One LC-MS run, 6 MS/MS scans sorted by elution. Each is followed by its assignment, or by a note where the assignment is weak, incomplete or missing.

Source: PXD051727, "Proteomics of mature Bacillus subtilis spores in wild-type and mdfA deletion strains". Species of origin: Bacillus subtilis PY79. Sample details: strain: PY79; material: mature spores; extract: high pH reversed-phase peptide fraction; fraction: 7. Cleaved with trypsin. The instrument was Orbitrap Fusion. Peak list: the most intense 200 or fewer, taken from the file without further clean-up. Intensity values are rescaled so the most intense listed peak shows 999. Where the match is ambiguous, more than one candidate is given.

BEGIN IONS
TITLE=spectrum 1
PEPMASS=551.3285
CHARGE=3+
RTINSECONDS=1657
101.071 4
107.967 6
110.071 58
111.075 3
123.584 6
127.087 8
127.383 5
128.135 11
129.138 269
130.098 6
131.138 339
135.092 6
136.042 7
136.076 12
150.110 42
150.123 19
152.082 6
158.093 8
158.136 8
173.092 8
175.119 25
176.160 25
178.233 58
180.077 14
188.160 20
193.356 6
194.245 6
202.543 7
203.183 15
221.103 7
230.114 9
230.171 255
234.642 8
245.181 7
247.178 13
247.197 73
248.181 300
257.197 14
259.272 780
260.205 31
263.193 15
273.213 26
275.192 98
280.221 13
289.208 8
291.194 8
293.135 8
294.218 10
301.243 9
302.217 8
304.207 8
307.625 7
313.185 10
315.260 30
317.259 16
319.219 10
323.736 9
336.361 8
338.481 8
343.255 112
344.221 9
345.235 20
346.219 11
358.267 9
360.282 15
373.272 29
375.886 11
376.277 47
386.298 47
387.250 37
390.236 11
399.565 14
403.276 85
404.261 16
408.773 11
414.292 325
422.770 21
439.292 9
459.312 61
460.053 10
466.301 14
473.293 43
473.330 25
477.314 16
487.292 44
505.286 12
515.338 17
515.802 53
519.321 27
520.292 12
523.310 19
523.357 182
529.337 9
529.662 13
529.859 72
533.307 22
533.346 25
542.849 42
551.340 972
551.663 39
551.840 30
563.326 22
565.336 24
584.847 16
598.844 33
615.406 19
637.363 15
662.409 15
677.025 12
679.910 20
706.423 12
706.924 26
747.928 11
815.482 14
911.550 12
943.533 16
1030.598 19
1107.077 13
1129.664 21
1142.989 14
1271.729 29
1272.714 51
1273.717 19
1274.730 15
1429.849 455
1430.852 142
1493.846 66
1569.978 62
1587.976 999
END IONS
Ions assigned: 376.277 y1 | 523.310 y2 | 294.218 b1^2 | 387.250 b3^2 | 422.770 b4^2 | 487.292 b5^2 | 1030.598 b6 | 515.802 b6^2 | 1129.664 b7 | 565.336 b7^2 | 358.267 y1-H2O | 459.312 y2-CH4SO | 615.406 y4-CH4SO | 815.482 y6-CH4SO | 230.171 cleaved tag | 128.135 reporter ion | 129.138 reporter ion | 131.138 reporter ion
Possible identities:
  (tmt)-K(tmt)GEAEGVM(ox)K(tmt) (prob. 90%)

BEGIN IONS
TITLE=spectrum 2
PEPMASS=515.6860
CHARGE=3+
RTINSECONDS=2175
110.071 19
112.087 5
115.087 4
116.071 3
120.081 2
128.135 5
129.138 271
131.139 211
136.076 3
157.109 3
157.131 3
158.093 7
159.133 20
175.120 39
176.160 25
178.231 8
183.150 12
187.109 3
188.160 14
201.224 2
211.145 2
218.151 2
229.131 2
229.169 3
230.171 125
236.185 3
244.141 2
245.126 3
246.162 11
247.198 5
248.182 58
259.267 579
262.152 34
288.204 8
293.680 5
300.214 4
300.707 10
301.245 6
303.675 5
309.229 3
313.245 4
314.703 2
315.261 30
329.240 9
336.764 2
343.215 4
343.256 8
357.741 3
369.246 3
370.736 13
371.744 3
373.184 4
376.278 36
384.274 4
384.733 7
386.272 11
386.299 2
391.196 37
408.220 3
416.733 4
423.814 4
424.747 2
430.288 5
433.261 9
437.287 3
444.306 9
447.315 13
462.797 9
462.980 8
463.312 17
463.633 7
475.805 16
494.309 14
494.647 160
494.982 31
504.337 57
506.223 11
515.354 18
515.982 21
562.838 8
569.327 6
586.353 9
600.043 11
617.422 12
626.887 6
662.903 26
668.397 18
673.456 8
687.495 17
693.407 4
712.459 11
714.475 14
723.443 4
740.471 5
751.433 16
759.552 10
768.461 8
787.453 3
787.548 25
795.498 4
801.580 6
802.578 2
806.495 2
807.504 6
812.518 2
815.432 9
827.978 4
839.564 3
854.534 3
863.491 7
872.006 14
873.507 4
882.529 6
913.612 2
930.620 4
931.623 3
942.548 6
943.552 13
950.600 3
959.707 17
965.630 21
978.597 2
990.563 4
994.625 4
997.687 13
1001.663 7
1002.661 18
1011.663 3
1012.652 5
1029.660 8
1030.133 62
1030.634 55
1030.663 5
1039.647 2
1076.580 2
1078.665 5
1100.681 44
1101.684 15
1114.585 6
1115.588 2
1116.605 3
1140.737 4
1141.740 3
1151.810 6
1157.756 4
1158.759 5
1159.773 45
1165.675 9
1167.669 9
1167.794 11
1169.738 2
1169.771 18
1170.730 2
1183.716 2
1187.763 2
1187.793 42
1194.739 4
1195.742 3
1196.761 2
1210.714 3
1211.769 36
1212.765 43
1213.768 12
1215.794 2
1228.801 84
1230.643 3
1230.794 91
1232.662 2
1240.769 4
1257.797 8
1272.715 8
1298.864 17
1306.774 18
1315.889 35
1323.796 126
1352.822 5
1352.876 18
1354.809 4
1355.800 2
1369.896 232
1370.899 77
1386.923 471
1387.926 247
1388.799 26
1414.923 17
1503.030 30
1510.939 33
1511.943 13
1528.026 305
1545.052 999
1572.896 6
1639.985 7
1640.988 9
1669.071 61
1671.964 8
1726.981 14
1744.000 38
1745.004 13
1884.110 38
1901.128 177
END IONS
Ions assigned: 376.278 y1 | 423.814 y3^2 | 959.707 y4 | 1159.773 y6 | 386.272 b1 | 586.353 b3 | 293.680 b3^2 | 812.518 b5 | 1169.771 b6 | 569.327 b3-NH3 | 795.498 b5-NH3 | 1545.052 parent | 112.087 Imm-R-NH3 | 230.171 cleaved tag | 128.135 reporter ion | 129.138 reporter ion | 131.139 reporter ion
Possible identities:
  (tmt)-RAELLK(tmt)K(tmt) (prob. 80%)
Looks chimeric with: (tmt)-VTK(tmt)PLAQK(tmt)DESR/4 at m/z 515.57, with 175.120 y1 | 262.152 y2 | 391.196 y3 | 430.288 b2 | 506.223 y4 | 787.548 b3 | 997.687 b5 | 1272.715 y9 | 1669.071 b9

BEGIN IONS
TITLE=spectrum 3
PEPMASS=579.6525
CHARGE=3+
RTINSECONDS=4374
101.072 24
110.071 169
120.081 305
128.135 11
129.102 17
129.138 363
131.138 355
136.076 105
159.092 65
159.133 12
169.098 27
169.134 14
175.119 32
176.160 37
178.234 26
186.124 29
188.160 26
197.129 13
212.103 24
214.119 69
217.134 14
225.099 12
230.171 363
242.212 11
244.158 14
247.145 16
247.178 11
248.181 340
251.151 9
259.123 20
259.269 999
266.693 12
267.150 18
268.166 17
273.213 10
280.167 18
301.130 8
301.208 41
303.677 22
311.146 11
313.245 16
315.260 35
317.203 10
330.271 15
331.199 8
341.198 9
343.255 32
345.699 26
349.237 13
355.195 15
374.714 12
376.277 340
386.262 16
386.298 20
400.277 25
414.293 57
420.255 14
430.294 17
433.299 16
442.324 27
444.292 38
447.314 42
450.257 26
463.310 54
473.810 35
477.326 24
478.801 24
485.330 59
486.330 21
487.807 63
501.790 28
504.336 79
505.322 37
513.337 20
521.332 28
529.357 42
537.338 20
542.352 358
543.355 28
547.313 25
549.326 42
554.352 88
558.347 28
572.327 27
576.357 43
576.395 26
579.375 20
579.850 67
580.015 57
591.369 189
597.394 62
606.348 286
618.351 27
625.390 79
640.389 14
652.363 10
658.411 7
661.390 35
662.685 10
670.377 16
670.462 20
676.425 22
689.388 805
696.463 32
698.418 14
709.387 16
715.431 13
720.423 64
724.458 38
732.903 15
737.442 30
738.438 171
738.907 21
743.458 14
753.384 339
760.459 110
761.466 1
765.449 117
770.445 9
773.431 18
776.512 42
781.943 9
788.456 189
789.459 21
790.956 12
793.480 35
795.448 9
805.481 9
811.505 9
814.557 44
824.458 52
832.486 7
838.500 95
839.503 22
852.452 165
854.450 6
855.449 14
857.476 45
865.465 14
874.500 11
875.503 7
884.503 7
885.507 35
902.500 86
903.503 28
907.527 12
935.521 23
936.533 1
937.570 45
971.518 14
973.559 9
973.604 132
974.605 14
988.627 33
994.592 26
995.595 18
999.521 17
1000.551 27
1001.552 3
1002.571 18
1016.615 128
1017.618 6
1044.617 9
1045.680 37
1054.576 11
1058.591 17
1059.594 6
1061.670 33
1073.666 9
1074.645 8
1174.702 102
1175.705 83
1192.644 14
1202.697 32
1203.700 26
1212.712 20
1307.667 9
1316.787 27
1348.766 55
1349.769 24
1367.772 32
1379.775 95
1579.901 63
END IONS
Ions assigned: 376.277 y1 | 504.336 y2 | 591.369 y3 | 738.438 y4 | 885.507 y5 | 450.257 b2 | 549.326 b3 | 606.348 b4 | 753.384 b5 | 852.452 b6 | 999.521 b7 | 244.158 y2-NH3^2 | 720.423 y4-H2O | 689.388 b5-CH4SO | 935.521 b7-CH4SO | 521.332 a3 | 824.458 a6 | 214.119 GVG internal | 101.072 Imm-Q | 120.081 Imm-F | 136.076 Imm-Y | 230.171 cleaved tag | 128.135 reporter ion | 129.138 reporter ion | 131.138 reporter ion | 936.533 b7-CH4SO isotope
Possible identities:
  (tmt)-YGVGM(ox)VFFSQK(tmt) (prob. 99%)
Looks chimeric with: (tmt)-SVMALGYFDGVHLGHQK(tmt)/4 at m/z 580.07, with 547.313 b3 | 618.351 b4 | 698.418 y4 | 788.456 b6 | 811.505 y5

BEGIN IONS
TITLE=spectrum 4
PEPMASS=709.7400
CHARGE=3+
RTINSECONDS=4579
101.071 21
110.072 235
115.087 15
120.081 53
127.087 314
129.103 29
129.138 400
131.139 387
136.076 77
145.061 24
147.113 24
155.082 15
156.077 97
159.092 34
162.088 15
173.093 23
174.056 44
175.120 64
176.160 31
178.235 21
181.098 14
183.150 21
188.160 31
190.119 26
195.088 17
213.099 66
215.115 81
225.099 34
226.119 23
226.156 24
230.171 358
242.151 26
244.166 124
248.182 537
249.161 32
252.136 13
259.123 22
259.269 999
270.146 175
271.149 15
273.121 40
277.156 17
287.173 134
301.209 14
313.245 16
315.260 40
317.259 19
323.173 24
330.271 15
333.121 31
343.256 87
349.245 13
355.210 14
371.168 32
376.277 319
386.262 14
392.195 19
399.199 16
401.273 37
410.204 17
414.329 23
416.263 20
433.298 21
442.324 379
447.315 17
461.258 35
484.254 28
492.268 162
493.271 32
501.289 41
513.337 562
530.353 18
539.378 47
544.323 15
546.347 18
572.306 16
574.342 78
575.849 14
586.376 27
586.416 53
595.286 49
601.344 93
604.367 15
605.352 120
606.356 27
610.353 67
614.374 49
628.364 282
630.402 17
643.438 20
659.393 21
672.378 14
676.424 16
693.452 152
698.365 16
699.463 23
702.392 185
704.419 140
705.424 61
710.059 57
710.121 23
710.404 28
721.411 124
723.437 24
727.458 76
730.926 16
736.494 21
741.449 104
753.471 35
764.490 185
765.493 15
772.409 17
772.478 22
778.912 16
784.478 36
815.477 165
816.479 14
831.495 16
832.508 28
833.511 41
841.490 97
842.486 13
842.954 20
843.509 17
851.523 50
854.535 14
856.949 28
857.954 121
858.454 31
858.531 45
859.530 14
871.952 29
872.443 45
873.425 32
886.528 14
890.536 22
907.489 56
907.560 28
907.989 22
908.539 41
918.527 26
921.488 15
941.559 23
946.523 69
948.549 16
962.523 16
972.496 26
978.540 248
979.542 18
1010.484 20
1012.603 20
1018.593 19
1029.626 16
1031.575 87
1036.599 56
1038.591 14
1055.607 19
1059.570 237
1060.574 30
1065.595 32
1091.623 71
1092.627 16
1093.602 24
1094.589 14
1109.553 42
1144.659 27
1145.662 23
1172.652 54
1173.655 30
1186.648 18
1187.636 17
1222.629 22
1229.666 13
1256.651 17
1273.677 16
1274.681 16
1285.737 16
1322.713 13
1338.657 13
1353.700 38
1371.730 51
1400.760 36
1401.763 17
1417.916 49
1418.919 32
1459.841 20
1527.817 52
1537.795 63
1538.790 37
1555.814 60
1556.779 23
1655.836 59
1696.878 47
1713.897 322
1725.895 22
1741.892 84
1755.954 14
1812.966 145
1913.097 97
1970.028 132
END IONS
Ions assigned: 175.120 y1 | 416.263 y4 | 544.323 y5 | 601.344 y6 | 702.392 y7 | 815.477 y8 | 978.540 y9 | 1091.623 y10 | 343.256 b1 | 442.324 b2 | 539.378 b3 | 693.452 b5 | 764.490 b6 | 851.523 b7 | 908.539 b8 | 1036.599 b9 | 833.511 b7-H2O | 890.536 b8-H2O | 1018.593 b9-H2O | 315.260 a1 | 414.329 a2 | 736.494 a6 | 226.119 PGA internal | 242.151 GLA internal | 252.136 PPG internal | 273.121 SGQ internal | 323.173 PPGA internal | 410.204 PPGAS internal | 101.071 Imm-Q | 136.076 Imm-Y | 230.171 cleaved tag | 129.138 reporter ion | 131.139 reporter ion | 765.493 b6 isotope | 816.479 y8 isotope | 979.542 y9 isotope | 1092.627 y10 isotope
Possible identities:
  (tmt)-LVPPGASGQLYITGQGLAR (prob. 50%)
  (tmt)-IVPPGASGQLYITGQGLAR (prob. 50%)
Leucine and isoleucine cannot be told apart here.

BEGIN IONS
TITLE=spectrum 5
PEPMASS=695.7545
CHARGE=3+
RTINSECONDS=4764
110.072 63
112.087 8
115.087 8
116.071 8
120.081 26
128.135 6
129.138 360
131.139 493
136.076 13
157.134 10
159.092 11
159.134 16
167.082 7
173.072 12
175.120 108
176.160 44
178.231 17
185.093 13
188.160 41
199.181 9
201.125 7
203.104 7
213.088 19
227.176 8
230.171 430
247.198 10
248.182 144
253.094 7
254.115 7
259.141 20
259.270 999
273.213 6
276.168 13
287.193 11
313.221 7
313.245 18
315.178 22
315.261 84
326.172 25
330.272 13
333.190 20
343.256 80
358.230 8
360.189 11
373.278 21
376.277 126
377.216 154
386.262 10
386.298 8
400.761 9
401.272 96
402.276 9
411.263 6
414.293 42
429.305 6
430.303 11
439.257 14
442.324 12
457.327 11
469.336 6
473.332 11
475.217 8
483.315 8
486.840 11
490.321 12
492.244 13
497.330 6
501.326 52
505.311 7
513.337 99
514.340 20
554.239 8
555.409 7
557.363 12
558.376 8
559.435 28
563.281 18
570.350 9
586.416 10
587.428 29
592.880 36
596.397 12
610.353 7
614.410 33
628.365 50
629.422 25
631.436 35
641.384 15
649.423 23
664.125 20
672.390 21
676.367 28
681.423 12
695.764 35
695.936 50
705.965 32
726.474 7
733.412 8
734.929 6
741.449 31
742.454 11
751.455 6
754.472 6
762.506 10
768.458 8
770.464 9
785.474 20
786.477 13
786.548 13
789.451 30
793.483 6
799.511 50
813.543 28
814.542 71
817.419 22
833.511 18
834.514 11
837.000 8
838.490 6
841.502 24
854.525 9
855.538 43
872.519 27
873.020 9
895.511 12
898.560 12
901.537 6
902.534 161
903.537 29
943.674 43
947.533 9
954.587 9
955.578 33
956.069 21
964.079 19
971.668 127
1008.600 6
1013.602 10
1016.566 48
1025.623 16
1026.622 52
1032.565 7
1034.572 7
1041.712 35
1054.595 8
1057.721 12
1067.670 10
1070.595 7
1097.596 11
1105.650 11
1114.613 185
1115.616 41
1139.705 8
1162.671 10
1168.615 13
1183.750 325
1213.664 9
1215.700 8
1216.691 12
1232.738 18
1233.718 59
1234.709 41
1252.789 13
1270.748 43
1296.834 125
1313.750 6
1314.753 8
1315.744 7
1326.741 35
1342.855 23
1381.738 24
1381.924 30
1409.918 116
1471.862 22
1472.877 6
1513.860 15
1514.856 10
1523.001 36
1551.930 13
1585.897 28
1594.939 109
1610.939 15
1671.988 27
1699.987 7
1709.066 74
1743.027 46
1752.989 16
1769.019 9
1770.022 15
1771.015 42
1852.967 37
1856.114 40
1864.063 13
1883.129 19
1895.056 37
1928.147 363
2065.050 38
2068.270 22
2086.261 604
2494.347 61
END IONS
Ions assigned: 175.120 y1 | 276.168 y2 | 377.216 y3 | 492.244 y4 | 563.281 y5 | 676.367 y6 | 789.451 y7 | 902.534 y8 | 1114.613 y10 | 1471.862 y11 | 1671.988 y13 | 1743.027 y14 | 343.256 b1 | 414.293 b2 | 501.326 b3 | 614.410 b4 | 971.668 b5 | 1183.750 b7 | 1296.834 b8 | 1409.918 b9 | 1523.001 b10 | 1709.066 b12 | 259.141 y2-NH3 | 360.189 y3-NH3 | 475.217 y4-NH3 | 1097.596 y10-NH3 | 483.315 b3-H2O | 596.397 b4-H2O | 315.261 a1 | 386.298 a2 | 473.332 a3 | 586.416 a4 | 943.674 a5 | 1381.924 a9 | 695.764 parent^3 | 326.172 PDL internal | 439.257 PDLI internal | 570.350 K(tmt)PD internal | 629.422 ASLK(tmt) internal | 112.087 Imm-R-NH3 | 230.171 cleaved tag | 128.135 reporter ion | 129.138 reporter ion | 131.139 reporter ion | 903.537 y8 isotope | 1115.616 y10 isotope | 1472.877 y11 isotope
Possible identities:
  (tmt)-IASLK(tmt)PDLIIADTTR (prob. 90%)

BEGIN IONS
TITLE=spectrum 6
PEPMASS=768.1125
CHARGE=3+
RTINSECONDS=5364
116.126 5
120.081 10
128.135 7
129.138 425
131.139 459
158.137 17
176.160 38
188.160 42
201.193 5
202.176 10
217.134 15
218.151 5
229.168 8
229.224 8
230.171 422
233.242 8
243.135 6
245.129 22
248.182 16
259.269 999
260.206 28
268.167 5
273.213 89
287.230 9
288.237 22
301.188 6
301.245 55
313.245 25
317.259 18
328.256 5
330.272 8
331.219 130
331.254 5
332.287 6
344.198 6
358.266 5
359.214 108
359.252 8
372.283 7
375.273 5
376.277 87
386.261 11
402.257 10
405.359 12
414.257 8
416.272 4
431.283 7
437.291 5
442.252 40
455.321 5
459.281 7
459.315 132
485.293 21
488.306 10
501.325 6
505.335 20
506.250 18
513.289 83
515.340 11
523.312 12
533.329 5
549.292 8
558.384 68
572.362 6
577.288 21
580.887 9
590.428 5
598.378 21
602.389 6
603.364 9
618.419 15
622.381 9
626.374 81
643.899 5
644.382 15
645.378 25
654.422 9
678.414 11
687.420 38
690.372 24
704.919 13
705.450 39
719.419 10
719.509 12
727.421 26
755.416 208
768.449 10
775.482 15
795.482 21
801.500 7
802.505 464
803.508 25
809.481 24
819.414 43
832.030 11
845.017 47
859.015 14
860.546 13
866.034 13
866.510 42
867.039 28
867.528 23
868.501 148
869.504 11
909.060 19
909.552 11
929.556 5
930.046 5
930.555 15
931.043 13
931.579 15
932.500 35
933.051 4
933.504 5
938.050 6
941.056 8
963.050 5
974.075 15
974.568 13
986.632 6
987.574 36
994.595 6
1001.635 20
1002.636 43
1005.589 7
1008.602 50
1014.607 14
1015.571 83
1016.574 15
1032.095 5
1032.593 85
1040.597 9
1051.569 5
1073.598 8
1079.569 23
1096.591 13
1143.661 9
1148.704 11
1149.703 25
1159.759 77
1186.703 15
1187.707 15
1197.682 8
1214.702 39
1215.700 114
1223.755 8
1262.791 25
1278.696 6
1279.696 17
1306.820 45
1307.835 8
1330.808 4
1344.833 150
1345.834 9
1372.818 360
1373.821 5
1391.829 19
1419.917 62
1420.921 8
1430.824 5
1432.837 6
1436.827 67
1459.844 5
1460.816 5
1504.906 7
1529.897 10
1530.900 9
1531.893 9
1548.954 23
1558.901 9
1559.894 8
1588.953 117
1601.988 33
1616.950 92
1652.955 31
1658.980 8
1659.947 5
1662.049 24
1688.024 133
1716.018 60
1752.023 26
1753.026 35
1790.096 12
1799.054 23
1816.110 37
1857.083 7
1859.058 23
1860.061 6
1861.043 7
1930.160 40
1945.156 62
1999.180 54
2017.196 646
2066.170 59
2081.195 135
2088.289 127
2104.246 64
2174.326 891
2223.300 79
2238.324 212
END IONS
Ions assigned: 376.277 y1 | 523.312 y2 | 622.381 y3 | 866.510 y5 | 1223.755 y6 | 359.214 b1 | 506.250 b2 | 577.288 b3 | 690.372 b4 | 819.414 b5 | 932.500 b6 | 1079.569 b7 | 1436.827 b8 | 358.266 y1-H2O | 359.252 y1-NH3 | 459.315 y2-CH4SO | 558.384 y3-CH4SO | 705.450 y4-CH4SO | 802.505 y5-CH4SO | 1159.759 y6-CH4SO | 1419.917 y8-CH4SO | 1548.954 y9-CH4SO | 1662.049 y10-CH4SO | 442.252 b2-CH4SO | 513.289 b3-CH4SO | 626.374 b4-CH4SO | 755.416 b5-CH4SO | 868.501 b6-CH4SO | 1015.571 b7-CH4SO | 1616.950 b10-CH4SO | 1716.018 b11-CH4SO | 331.219 a1 | 549.292 a3 | 1051.569 a7 | 120.081 Imm-F | 230.171 cleaved tag | 128.135 reporter ion | 129.138 reporter ion | 131.139 reporter ion | 803.508 y5-CH4SO isotope | 869.504 b6-CH4SO isotope | 933.504 b6 isotope | 1016.574 b7-CH4SO isotope | 1420.921 y8-CH4SO isotope
Possible identities:
  (tmt)-EM(ox)ALELFK(tmt)PFVM(ox)K(tmt) (prob. 90%)